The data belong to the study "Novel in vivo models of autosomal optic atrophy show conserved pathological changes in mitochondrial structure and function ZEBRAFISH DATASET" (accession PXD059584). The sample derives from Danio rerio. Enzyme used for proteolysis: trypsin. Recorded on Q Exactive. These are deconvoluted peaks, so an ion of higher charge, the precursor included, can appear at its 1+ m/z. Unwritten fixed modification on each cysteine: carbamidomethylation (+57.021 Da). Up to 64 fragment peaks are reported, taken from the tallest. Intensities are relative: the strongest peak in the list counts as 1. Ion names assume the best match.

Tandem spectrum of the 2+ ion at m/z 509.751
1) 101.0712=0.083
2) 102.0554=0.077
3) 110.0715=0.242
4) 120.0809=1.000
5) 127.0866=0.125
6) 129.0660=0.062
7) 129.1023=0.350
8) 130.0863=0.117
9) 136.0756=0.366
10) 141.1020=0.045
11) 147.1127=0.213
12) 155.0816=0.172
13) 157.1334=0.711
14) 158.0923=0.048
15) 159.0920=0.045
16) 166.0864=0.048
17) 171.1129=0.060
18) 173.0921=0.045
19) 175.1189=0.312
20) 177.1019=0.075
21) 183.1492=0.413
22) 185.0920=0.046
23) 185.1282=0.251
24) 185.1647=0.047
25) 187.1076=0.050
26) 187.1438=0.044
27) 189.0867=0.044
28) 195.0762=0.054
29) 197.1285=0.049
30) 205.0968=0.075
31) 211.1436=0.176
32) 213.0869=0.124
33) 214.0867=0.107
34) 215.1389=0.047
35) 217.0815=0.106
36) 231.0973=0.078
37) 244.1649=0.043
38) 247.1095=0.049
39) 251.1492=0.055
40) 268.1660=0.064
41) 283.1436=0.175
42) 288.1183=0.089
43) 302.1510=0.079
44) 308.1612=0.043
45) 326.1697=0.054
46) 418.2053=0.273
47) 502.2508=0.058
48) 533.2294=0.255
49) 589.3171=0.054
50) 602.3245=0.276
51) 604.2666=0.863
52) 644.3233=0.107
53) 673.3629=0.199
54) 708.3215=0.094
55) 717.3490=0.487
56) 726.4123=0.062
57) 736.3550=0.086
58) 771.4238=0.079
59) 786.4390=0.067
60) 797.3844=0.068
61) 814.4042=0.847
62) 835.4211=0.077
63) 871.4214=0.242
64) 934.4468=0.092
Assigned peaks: y1 at 175.1189, y3 at 418.2053, y4 at 533.2294, y5 at 604.2666, y6 at 717.3490, y7 at 814.4042, y8 at 871.4214, b2 at 205.0968, b3 at 302.1510, y1-NH3 at 158.0923, y7-NH3 at 797.3844, a2 at 177.1019, GP-CO internal at 127.0866, GP internal at 155.0816, LA-CO internal at 157.1334, PL-CO internal at 183.1492, LA internal at 185.1282, PL internal at 211.1436, GPL internal at 268.1660, immonium Q at 101.0712, immonium F at 120.0809
Proposed sequence: FGPLADQDR (prob. 0.99)
Chemical formula: C44H67N13O15
Theoretical neutral mass: 1017.4880 Da
Matched intensity: 61%
Order not shown by the fragments: Q7-D8